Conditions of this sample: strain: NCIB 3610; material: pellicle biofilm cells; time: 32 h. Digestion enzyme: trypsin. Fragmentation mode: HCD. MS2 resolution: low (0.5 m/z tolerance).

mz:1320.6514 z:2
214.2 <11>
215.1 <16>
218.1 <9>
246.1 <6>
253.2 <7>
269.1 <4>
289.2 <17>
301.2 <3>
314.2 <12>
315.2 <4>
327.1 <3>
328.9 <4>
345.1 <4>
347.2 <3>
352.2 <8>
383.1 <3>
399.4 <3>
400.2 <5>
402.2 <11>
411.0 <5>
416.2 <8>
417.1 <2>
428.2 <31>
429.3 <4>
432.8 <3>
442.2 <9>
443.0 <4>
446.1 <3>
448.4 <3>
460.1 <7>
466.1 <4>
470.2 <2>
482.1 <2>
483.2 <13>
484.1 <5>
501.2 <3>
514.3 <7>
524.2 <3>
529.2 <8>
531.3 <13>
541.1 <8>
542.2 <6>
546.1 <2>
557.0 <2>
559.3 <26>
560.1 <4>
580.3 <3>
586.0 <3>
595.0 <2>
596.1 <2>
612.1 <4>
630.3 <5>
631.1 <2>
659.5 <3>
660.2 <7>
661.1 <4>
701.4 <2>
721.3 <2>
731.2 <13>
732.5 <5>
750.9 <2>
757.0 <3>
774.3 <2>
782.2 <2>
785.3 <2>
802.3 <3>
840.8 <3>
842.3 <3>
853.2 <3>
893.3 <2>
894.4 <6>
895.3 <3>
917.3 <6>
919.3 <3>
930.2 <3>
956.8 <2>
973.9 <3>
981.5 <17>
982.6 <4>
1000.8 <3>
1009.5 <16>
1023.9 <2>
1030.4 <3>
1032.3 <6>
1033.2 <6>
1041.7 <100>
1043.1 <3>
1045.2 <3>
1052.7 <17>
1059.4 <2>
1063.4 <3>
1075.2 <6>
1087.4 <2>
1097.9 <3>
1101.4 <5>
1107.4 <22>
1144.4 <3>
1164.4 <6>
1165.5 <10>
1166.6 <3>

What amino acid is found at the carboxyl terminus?
Lysine, written K.

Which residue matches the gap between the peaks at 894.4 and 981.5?
Delta = 87.1; match: serine (S) (residue mass 87.0).

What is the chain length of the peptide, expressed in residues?
Peptide length = 25 residues.

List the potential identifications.
TLVNMPGNM[Oxidation]LTATDLASYAEELAAK 0.99

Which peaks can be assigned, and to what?
b2 = 215.1, y2 = 218.1, y3 = 289.2, b3 = 314.2, a4 = 400.2, y4 = 402.2, b4 = 428.2, b4 13C = 429.3, y5 = 531.3, b5-H2O = 541.1, b5 = 559.3, b5 13C = 560.1, y6 = 660.2, y7 = 731.2, y8 = 894.4, y8 13C = 895.3, y9 = 981.5, y9 13C = 982.6, y20²⁺ = 1041.7, y21²⁺ = 1107.4, y11 = 1165.5, y11 13C = 1166.6